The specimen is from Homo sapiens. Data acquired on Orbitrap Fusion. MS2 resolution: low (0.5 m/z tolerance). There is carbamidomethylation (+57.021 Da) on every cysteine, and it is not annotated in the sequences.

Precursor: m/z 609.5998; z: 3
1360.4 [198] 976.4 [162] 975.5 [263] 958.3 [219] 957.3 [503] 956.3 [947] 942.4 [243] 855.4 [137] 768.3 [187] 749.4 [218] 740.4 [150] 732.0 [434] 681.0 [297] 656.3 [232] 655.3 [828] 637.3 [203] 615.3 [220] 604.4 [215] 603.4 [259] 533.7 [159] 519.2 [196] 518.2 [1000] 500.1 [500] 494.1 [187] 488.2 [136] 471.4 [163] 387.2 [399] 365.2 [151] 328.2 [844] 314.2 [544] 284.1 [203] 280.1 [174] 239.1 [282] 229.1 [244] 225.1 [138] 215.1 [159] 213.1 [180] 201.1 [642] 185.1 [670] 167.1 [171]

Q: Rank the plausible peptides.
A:
#1 DLTHSDSESSLHMSDR(+10.01) (very strong)

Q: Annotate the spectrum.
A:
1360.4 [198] [y12] 976.4 [162] [?] 975.5 [263] [?] 958.3 [219] [?] 957.3 [503] [?] 956.3 [947] [?] 942.4 [243] [y8] 855.4 [137] [y7] 768.3 [187] [y6] 749.4 [218] [y13^2] 740.4 [150] [y13-H2O^2] 732.0 [434] [?] 681.0 [297] [y12^2] 656.3 [232] [y5 M+1] 655.3 [828] [y5] 637.3 [203] [y11^2 or y5-H2O] 615.3 [220] [?] 604.4 [215] [?] 603.4 [259] [?] 533.7 [159] [y14^3] 519.2 [196] [y4 M+1] 518.2 [1000] [y4] 500.1 [500] [y13^3] 494.1 [187] [?] 488.2 [136] [?] 471.4 [163] [?] 387.2 [399] [y3] 365.2 [151] [?] 328.2 [844] [y5^2] 314.2 [544] [?] 284.1 [203] [?] 280.1 [174] [?] 239.1 [282] [?] 229.1 [244] [b2] 225.1 [138] [?] 215.1 [159] [?] 213.1 [180] [?] 201.1 [642] [a2] 185.1 [670] [y1] 167.1 [171] [y1-H2O]

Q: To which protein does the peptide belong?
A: Stromal interaction molecule 1 (STIM1, Q13586), residues 515 to 530.